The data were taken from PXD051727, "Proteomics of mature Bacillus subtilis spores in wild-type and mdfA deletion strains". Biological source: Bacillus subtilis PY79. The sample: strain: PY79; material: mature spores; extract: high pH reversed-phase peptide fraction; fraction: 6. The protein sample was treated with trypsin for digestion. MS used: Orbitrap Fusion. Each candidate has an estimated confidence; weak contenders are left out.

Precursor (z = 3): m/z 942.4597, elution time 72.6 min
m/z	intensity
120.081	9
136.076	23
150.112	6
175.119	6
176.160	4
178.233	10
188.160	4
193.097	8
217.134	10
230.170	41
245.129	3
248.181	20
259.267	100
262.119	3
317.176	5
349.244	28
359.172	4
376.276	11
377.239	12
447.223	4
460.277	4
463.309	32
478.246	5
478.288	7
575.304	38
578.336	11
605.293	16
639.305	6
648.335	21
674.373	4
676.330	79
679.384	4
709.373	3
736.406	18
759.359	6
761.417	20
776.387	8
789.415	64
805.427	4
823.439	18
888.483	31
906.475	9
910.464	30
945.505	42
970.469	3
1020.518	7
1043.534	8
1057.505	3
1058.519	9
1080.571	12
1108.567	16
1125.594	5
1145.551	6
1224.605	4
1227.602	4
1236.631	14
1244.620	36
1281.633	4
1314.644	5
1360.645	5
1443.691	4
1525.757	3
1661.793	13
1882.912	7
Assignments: 120.08 -> F immonium | 136.08 -> Y immonium | 217.13 -> int(PF-28) | 230.17 -> tag ion | 245.13 -> int(PF) | 262.12 -> int(FN) | 359.17 -> int(PFGG) | 376.28 -> y1 | 447.22 -> b2 | 463.31 -> y2 | 578.34 -> y3 | 605.29 -> b4 | 648.34 -> a5 | 676.33 -> b5 | 679.38 -> y4 | 736.41 -> y5 | 761.42 -> a6 | 789.42 -> b6 | 805.43 -> y6-18 | 823.44 -> y6 | 888.48 -> b7 | 906.48 -> y7-64 | 945.51 -> b8 | 970.47 -> y7 | 1020.52 -> y8-64 | 1080.57 -> a9 | 1108.57 -> b9 | 1224.61 -> y10-64 | 1236.63 -> b10 | 1281.63 -> y11-64 | 1525.76 -> y13-64
Best candidate: [+229.1629]-GC[+57.0215]TGAIVGYQPFGGFNM[+15.9949]SGTDSK[+229.1629]
Confidence: 99%
Not ruled out: none found
Chemical formula: C117[13C]8H191N29[15N]2O39S2
Calculated monoisotopic mass: 2824.3566 Da
Share of listed intensity explained: 56%
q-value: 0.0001
Precursor neutral mass: 2824.357 Da
Residues whose order the peaks leave open: G1-C2, T3-G4, P11-N16